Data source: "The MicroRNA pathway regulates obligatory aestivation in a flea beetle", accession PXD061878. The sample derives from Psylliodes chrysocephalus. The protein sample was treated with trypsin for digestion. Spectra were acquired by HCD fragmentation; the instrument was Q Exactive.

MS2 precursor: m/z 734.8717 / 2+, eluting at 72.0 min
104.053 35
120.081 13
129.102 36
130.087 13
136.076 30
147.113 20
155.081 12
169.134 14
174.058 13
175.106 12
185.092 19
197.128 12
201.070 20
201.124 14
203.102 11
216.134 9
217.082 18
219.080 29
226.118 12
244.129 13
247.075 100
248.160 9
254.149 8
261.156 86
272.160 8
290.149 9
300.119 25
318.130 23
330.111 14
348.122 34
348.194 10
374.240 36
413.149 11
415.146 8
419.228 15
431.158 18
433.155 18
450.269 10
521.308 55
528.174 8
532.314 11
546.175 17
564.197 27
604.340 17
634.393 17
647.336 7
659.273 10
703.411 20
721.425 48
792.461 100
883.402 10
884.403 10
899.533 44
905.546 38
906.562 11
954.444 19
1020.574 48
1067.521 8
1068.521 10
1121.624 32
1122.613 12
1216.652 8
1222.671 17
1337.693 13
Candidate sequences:
1) MDTTDIASIFINK [high]
Formula: C64H105N15O22S | Calculated monoisotopic mass: 1467.7279 Da | Error: +0.6 ppm | Cleavages seen: 12 of 12 | Observed mass: 1467.729 Da | Order not fixed by the main ion series: none
Matched peaks:
147.11,y1
261.16,y2
374.24,y3
521.31,y4
634.39,y5
721.43,y6
792.46,y7
905.55,y8
1020.57,y9
1121.62,y10
1222.67,y11
1337.69,y12
247.08,b2
348.12,b3
564.20,b5
129.10,y1-H2O
130.09,y1-NH3
244.13,y2-NH3
703.41,y6-H2O
330.11,b3-H2O
431.16,b4-H2O
659.27,b6-H2O
219.08,a2
175.11,internal TT-CO
185.09,internal TT-H2O
201.12,internal SI
203.10,internal TT
217.08,internal DT
254.15,internal IAS-H2O
272.16,internal IAS
300.12,internal DTT-H2O
318.13,internal DTT
348.19,internal SIF
419.23,internal ASIF
433.16,internal DTTD
104.05,imm(M)
120.08,imm(F)